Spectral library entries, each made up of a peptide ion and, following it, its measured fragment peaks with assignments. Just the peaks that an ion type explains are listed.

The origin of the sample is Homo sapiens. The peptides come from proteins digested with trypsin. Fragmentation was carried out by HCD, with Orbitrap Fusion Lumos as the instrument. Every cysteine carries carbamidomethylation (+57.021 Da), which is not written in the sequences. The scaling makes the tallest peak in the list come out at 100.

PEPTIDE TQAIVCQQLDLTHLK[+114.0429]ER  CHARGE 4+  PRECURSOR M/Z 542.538
175.118/14 = y1 | 230.113/53 = b2 | 289.096/24 = internal CQ | 301.150/82 = b3 | 304.161/11 = y2 |
386.240/17 = a4 | 398.725/39 = y5 2+ | 414.234/66 = b4 | 449.249/29 = y6 2+ | 495.292/13 = b5-H2O |
505.791/33 = y7 2+ | 513.302/47 = b5 | 546.297/38 = y3 | 563.303/76 = y8 2+ | 619.845/100 = y9 2+ |
659.382/55 = y4 | 673.333/14 = b6 | 674.868/26 = y10-H2O 2+ | 675.363/80 = y10-NH3 2+ | 683.874/25 = y10 2+ |
738.896/17 = y11-H2O 2+ | 739.392/50 = y11-NH3 2+ | 796.439/57 = y5 | 827.916/14 = y12 2+ | 897.485/42 = y6 |
1010.569/14 = y7 | 1125.593/21 = y8
Probability: 0.99